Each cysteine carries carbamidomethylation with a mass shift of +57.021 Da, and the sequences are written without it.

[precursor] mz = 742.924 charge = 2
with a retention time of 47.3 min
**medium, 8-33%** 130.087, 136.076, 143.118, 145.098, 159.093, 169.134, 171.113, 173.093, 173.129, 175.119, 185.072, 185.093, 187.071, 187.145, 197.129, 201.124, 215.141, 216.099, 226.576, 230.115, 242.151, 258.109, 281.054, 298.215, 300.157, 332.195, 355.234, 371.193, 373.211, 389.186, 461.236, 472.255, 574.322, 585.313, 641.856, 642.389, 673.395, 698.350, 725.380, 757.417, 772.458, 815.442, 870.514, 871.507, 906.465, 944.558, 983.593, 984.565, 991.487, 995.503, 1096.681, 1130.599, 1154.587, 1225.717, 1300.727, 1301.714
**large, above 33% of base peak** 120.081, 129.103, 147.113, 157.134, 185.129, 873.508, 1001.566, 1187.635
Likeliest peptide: ALLGEGATVVLEGQK (0.99)
Modified residues: none
Elemental formula: C65H113N17O22
Calculated mass: 1483.8246 Da
Share of listed intensity explained: 64%
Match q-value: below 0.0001
Precursor neutral mass: 1483.833 Da
Order not shown by the fragments: A1-L2, G13-Q14
Fragment ions: y1-H2O = 129.103 | y1-NH3 = 130.087 | internal LG-CO = 143.118 | internal AT-CO = 145.098 | y1 = 147.113 | a2 = 157.134 | internal LG = 171.113 | internal AT = 173.093 | internal TV-CO = 173.129 | b2 = 185.129 | internal GE = 187.071 | internal TV = 201.124 | internal GAT = 230.115 | internal EGA = 258.109 | b3 = 298.215 | internal LGE = 300.157 | y3 = 332.195 | b4 = 355.234 | y4 = 461.236 | y5 = 574.322 | y12-H2O^2 = 585.313 | y13-H2O^2 = 641.856 | y6 = 673.395 | y7 = 772.458 | y8 = 873.508 | y9 = 944.558 | y10 = 1001.566 | y11 = 1130.599 | y12 = 1187.635 | y13 = 1300.727

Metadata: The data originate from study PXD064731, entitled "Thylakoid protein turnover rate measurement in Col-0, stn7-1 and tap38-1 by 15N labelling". Sample from Arabidopsis thaliana. Recorded for this sample: strain: Col-0; genotype: wild type; treatment: 15N metabolic labelling. The proteins underwent trypsin digestion. The mass spectrometer used was Orbitrap Exploris 240, with HCD as the fragmentation method.